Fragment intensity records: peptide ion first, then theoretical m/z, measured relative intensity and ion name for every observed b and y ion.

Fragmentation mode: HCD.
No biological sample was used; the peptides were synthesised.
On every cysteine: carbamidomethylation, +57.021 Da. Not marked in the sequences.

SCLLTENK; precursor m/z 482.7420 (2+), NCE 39
m/z: 147.11 Int.: 28 y1
m/z: 246.13 Int.: 27 y4++
m/z: 248.07 Int.: 100 b2
m/z: 261.16 Int.: 86 y2
m/z: 361.15 Int.: 14 b3
m/z: 390.20 Int.: 22 y3
m/z: 491.25 Int.: 52 y4
m/z: 604.33 Int.: 34 y5
m/z: 717.41 Int.: 20 y6

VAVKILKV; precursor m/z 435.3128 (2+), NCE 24
m/z: 118.09 Int.: 17 y1
m/z: 171.11 Int.: 57 b2
m/z: 246.18 Int.: 17 y2
m/z: 270.18 Int.: 10 b3
m/z: 300.73 Int.: 2 y5++
m/z: 350.26 Int.: 36 y6++
m/z: 359.27 Int.: 7 y3
m/z: 376.77 Int.: 35 b7++
m/z: 385.78 Int.: 100 y7++
m/z: 398.28 Int.: 5 b4
m/z: 472.35 Int.: 14 y4
m/z: 511.36 Int.: 18 b5
m/z: 600.44 Int.: 37 y5
m/z: 624.44 Int.: 44 b6
m/z: 699.51 Int.: 59 y6
m/z: 752.54 Int.: 14 b7
m/z: 770.55 Int.: 50 y7

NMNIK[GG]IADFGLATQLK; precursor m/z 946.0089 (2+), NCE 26
m/z: 147.11 Int.: 9 y1
m/z: 246.09 Int.: 28 b2
m/z: 360.13 Int.: 42 b3
m/z: 388.26 Int.: 8 y3
m/z: 473.22 Int.: 30 b4
m/z: 489.30 Int.: 19 y4
m/z: 560.34 Int.: 17 y5
m/z: 709.90 Int.: 17 y12++
m/z: 715.36 Int.: 20 b5
m/z: 730.45 Int.: 21 y7
m/z: 766.45 Int.: 12 y13++
m/z: 823.47 Int.: 47 y14++
m/z: 828.44 Int.: 29 b6
m/z: 877.51 Int.: 28 y8
m/z: 888.99 Int.: 51 y15++
m/z: 899.48 Int.: 17 b7
m/z: 992.54 Int.: 36 y9
m/z: 1014.50 Int.: 9 b8
m/z: 1063.58 Int.: 100 y10
m/z: 1161.57 Int.: 9 b9
m/z: 1176.66 Int.: 75 y11
m/z: 1418.80 Int.: 68 y12

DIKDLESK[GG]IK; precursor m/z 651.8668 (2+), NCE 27
m/z: 147.11 Int.: 15 y1
m/z: 229.12 Int.: 4 b2
m/z: 260.20 Int.: 6 y2
m/z: 357.21 Int.: 5 b3
m/z: 472.24 Int.: 16 b4
m/z: 502.33 Int.: 4 y3
m/z: 537.81 Int.: 100 y8++
m/z: 585.32 Int.: 10 b5
m/z: 589.37 Int.: 19 y4
m/z: 594.35 Int.: 60 y9++
m/z: 714.37 Int.: 6 b6
m/z: 718.41 Int.: 19 y5
m/z: 831.49 Int.: 22 y6
m/z: 946.52 Int.: 68 y7
m/z: 1043.54 Int.: 4 b8
m/z: 1074.62 Int.: 17 y8
m/z: 1156.62 Int.: 9 b9

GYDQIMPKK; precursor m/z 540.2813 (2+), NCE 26
m/z: 147.11 Int.: 22 y1
m/z: 221.09 Int.: 40 b2
m/z: 275.21 Int.: 10 y2
m/z: 336.12 Int.: 28 b3
m/z: 372.26 Int.: 96 y3
m/z: 372.73 Int.: 5 y6++
m/z: 430.24 Int.: 48 y7++
m/z: 464.18 Int.: 19 b4
m/z: 503.30 Int.: 64 y4
m/z: 511.77 Int.: 15 y8++
m/z: 577.26 Int.: 23 b5
m/z: 616.39 Int.: 42 y5
m/z: 708.30 Int.: 16 b6
m/z: 744.44 Int.: 33 y6
m/z: 805.35 Int.: 1 b7
m/z: 859.47 Int.: 100 y7
m/z: 933.45 Int.: 2 b8

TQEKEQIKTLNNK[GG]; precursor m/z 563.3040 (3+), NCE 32
m/z: 230.11 Int.: 100 b2
m/z: 261.16 Int.: 84 y1
m/z: 359.16 Int.: 36 b3
m/z: 372.68 Int.: 5 b6++
m/z: 375.20 Int.: 31 y2
m/z: 487.25 Int.: 5 b4
m/z: 489.24 Int.: 13 y3
m/z: 493.27 Int.: 9 b8++
m/z: 543.79 Int.: 19 b9++
m/z: 600.34 Int.: 21 b10++
m/z: 616.29 Int.: 22 b5
m/z: 657.36 Int.: 34 b11++
m/z: 703.37 Int.: 15 y5
m/z: 714.38 Int.: 74 b12++
m/z: 729.90 Int.: 18 y11++
m/z: 744.35 Int.: 41 b6
m/z: 831.47 Int.: 19 y6
m/z: 857.44 Int.: 64 b7
m/z: 985.53 Int.: 12 b8
m/z: 1086.58 Int.: 9 b9
m/z: 1199.66 Int.: 19 b10

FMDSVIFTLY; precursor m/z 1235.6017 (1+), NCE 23
m/z: 394.14 Int.: 8 b3
m/z: 481.18 Int.: 4 b4
m/z: 580.24 Int.: 30 b5
m/z: 693.33 Int.: 62 b6
m/z: 840.40 Int.: 53 b7
m/z: 941.44 Int.: 95 b8
m/z: 1054.53 Int.: 100 b9

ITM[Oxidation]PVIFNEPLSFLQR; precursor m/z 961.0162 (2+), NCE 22
m/z: 175.12 Int.: 10 y1
m/z: 303.18 Int.: 10 y2
m/z: 362.17 Int.: 50 b3
m/z: 416.26 Int.: 15 y3
m/z: 558.30 Int.: 50 b5
m/z: 563.33 Int.: 15 y4
m/z: 650.36 Int.: 15 y5
m/z: 671.38 Int.: 65 b6
m/z: 780.43 Int.: 100 y13++
m/z: 818.45 Int.: 15 b7
m/z: 853.95 Int.: 70 y14++
m/z: 860.50 Int.: 65 y7
m/z: 904.47 Int.: 10 y15++
m/z: 932.49 Int.: 10 b8
m/z: 989.54 Int.: 20 y8
m/z: 1061.53 Int.: 20 b9
m/z: 1103.58 Int.: 35 y9
m/z: 1250.65 Int.: 85 y10
m/z: 1363.74 Int.: 35 y11
m/z: 1559.86 Int.: 75 y13

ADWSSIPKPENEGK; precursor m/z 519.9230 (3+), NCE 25
m/z: 147.11 Int.: 1 y1
m/z: 187.07 Int.: 25 b2
m/z: 204.13 Int.: 5 y2
m/z: 337.16 Int.: 3 y6++
m/z: 373.15 Int.: 5 b3
m/z: 401.21 Int.: 1 y7++
m/z: 447.22 Int.: 1 y4
m/z: 449.74 Int.: 32 y8++
m/z: 460.18 Int.: 3 b4
m/z: 506.28 Int.: 8 y9++
m/z: 549.79 Int.: 35 y10++
m/z: 593.31 Int.: 78 y11++
m/z: 673.32 Int.: 13 y6
m/z: 686.35 Int.: 100 y12++
m/z: 743.86 Int.: 28 y13++
m/z: 898.46 Int.: 19 y8